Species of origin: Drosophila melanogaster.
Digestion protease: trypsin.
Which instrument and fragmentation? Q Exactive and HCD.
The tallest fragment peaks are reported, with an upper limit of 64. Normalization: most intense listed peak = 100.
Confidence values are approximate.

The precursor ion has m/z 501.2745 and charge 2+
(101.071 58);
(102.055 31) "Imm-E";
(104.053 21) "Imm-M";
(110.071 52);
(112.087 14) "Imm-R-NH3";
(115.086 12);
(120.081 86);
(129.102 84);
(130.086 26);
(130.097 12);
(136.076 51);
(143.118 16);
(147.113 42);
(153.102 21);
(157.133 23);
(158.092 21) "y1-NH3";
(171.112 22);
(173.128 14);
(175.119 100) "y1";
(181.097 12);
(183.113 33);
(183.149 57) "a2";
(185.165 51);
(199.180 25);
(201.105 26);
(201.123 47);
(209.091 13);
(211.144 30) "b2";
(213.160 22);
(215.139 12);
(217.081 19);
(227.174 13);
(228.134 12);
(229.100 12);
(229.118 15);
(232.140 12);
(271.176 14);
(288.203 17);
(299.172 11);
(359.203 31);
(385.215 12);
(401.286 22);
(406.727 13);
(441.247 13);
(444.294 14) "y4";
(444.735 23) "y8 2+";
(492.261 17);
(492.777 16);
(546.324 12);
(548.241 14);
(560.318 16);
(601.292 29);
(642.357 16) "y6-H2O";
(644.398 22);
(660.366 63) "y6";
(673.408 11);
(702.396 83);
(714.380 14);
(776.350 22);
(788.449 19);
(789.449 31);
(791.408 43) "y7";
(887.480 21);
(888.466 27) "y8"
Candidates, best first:
1. LPMSEVAVR - 99%
Modifications: none
Molecular formula: C43H76N12O13S
Intensity explained: 26%
Cleavages seen: 5 of 8
Protein's organism: Drosophila melanogaster
Order not fixed by the main ion series: S4-E5, V6-V8